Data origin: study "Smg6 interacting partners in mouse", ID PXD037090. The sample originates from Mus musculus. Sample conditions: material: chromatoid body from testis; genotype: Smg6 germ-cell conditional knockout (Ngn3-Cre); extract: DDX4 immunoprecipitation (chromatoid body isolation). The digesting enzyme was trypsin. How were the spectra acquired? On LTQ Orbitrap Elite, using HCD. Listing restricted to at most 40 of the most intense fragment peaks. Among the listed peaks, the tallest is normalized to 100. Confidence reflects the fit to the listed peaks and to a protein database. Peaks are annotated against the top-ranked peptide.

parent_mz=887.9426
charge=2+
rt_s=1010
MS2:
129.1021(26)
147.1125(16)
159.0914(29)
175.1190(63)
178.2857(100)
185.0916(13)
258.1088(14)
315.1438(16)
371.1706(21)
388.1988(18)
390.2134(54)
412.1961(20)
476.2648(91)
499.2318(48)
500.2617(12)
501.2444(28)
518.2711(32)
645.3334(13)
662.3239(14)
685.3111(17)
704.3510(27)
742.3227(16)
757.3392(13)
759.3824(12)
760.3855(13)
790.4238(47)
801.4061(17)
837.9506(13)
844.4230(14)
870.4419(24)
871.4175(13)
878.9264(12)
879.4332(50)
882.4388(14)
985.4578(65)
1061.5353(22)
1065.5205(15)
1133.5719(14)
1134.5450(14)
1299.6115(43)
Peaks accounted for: 175.1190 y1; 476.2648 y4; 662.3239 y6; 790.4238 y7; 1133.5719 y10; 645.3334 y11++; 759.3824 y13++; 258.1088 b3; 757.3392 b7; 870.4419 b8; 985.4578 b9; 1299.6115 b12; 878.9264 parent-H2O++; 879.4332 parent-NH3++
Peptide: AGEVERDLDKADGMIR
Confidence in the match: 99%
Formula: C72H123N23O27S | Precursor error: +1.5 ppm | Cleavages seen: 9 of 15 | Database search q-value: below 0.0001 | Protein match: Plectin (Plec, Q9QXS1) | Residues: 583-598 | Precursor neutral mass: 1773.871 Da